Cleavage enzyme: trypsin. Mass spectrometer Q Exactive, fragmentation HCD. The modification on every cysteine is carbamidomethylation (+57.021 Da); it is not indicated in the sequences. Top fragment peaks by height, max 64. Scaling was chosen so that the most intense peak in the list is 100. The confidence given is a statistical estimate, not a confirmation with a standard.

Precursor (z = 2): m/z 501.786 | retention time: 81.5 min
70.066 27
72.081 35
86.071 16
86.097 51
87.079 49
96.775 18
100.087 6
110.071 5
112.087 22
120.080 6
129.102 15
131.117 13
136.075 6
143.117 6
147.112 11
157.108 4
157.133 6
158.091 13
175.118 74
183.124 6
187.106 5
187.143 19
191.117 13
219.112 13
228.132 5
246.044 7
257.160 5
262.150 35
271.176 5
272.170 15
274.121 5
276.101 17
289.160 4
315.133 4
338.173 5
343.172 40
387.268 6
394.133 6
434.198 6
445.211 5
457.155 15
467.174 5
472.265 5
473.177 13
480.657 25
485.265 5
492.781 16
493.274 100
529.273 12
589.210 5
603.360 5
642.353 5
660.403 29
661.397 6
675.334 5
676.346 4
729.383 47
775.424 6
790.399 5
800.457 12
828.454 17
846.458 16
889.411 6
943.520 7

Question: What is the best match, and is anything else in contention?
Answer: RADVSLSVR, 0.99

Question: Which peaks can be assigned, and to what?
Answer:
72.081	V immonium
86.097	L/I immonium
112.087	R-NH3 immonium
157.108	y1-H2O
158.091	y1-NH3
175.118	y1
187.106	VS internal
257.160	y2-NH3
272.170	y5-H2O(2+)
343.172	b3
492.781	parent-H2O(2+)
493.274	parent-NH3(2+)
529.273	b5
642.353	b6
660.403	y6
729.383	b7
775.424	y7
800.457	a8
828.454	b8
846.458	y8

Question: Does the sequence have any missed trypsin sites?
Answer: 1, C-terminal to R1.

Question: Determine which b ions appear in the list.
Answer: b3, b5, b6, b7 and b8.